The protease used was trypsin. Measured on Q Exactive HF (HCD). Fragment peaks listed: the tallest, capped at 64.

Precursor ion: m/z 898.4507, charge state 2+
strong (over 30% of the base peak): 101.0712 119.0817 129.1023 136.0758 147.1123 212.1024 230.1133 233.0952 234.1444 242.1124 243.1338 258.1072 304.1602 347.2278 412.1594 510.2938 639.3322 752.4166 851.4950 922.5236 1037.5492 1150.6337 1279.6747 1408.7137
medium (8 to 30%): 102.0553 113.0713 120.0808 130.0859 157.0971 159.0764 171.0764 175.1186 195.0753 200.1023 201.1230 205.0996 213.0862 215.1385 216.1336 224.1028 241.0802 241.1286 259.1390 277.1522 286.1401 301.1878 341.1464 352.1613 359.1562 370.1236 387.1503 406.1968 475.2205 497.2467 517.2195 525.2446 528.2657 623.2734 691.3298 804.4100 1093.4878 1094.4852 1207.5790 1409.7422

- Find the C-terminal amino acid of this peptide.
  K, lysine.

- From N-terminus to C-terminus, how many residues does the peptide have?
  16 residues.

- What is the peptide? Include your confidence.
  #1 ASTQEELDAVLEYLSK: very high, 99%

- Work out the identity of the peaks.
  101.0712 -> imm Q, 102.0553 -> imm E, 129.1023 -> y1-18, 130.0859 -> y1-17, 136.0758 -> imm Y, 147.1123 -> y1, 159.0764 -> b2, 201.1230 -> int(LS), 212.1024 -> int(TQ-18), 215.1385 -> int(EL-28), 216.1336 -> y2-18, 230.1133 -> int(TQ), 234.1444 -> y2, 242.1124 -> b3-18, 243.1338 -> int(EL), 258.1072 -> int(QE), 277.1522 -> int(YL), 286.1401 -> int(DAV), 341.1464 -> int(TQE-18), 347.2278 -> y3, 359.1562 -> int(TQE), 387.1503 -> int(QEE), 406.1968 -> int(LEY), 510.2938 -> y4, 517.2195 -> b5, 639.3322 -> y5, 752.4166 -> y6, 922.5236 -> y8, 1037.5492 -> y9, 1150.6337 -> y10, 1279.6747 -> y11, 1408.7137 -> y12